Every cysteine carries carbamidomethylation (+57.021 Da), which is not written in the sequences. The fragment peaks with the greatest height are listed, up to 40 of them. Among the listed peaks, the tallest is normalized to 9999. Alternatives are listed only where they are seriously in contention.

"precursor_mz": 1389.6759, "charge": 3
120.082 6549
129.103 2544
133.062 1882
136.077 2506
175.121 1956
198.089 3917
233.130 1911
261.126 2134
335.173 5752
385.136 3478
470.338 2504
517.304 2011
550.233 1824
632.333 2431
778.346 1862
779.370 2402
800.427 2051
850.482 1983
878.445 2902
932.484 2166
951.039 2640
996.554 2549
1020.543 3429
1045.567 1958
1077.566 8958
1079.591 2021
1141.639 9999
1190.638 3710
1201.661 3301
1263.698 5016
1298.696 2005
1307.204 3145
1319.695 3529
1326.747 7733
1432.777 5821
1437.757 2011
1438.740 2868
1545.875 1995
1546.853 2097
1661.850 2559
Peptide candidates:
- ASGFPDGDVNCETGFSPFPGNINQLILELGPYKDELQK	0.90
Calculated monoisotopic mass: 4165.9943 Da
Explained intensity: 59%
Observed mass: 4166.006 Da
Residues the ladder does not order: A1-F15, P17-F18, P19-I22, N23-L25, P31-K33, E35-K38
Ion assignments: [(517.304, "y4"), (632.333, "y5"), (1020.543, "y8"), (1077.566, "y9"), (1190.638, "y10"), (1319.695, "y11"), (1432.777, "y12"), (1545.875, "y13"), (951.039, "y16 2+"), (1141.639, "y20 2+"), (1263.698, "y22 2+"), (1307.204, "y23 2+"), (129.103, "y1-H2O"), (1298.696, "y23-NH3 2+"), (198.089, "b3-H2O"), (233.130, "PY-CO internal"), (261.126, "PY internal"), (385.136, "PDGD internal"), (120.082, "immonium F"), (136.077, "immonium Y")]

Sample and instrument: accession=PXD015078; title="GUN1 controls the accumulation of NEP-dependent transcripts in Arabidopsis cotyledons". Taxon: Arabidopsis thaliana. Conditions of this sample: strain: Col-0; genotype: wild type; material: seedlings (cotyledons); treatment: lincomycin; time: 6 days after sowing; extract: soluble protein fraction. Proteins were digested with trypsin. Data were collected on Q Exactive.